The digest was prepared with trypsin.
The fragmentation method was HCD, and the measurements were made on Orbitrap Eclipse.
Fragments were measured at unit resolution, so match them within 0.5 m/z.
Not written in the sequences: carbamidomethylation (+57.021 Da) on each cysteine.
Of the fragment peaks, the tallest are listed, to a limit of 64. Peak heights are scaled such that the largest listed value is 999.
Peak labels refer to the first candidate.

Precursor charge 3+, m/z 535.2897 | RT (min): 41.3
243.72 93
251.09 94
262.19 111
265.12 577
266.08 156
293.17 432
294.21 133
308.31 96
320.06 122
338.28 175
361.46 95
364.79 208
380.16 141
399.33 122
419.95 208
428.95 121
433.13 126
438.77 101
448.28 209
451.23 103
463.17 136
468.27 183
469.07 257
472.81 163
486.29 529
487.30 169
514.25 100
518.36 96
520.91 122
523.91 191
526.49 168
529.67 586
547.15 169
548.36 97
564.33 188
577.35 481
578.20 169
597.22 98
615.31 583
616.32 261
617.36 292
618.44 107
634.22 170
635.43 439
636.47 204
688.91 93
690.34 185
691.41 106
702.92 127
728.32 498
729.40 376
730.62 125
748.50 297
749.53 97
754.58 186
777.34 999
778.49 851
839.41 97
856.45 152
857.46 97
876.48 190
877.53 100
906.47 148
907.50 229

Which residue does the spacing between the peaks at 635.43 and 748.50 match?
Gap 113.07: leucine or isoleucine (L/I), residue mass 113.08.

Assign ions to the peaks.
y2+ +SR 262.19, y3+ +H 399.33, y4+ +S 486.29, y5+ +E 615.31, y5++ 308.31, y6+ +I 728.32, y7+ +Q 856.45, y7++ 428.95, y9++ +AL 520.91, y10++ +L 577.35, b4+ 451.23, b5+ +L 564.33, b6+ +A 635.43, b7+ +L 748.50, b8+ +Q 876.48, b8++ 438.77, y4-H2O+ 468.27, b6-H2O+ 617.36, precursor-H2O+++ 529.67, y4+ isotope 487.30, y5+ isotope 616.32, b6-H2O+ isotope 618.44, b6+ isotope 636.47, b7+ isotope 749.53, y7+ isotope 857.46, b8+ isotope 877.53

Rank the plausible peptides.
EAHLLALQIESHSR
Match confidence: 0.99

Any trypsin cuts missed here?
Count: 0.

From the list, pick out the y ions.
y2, y3, y4, y5, y6, y7, y9 and y10.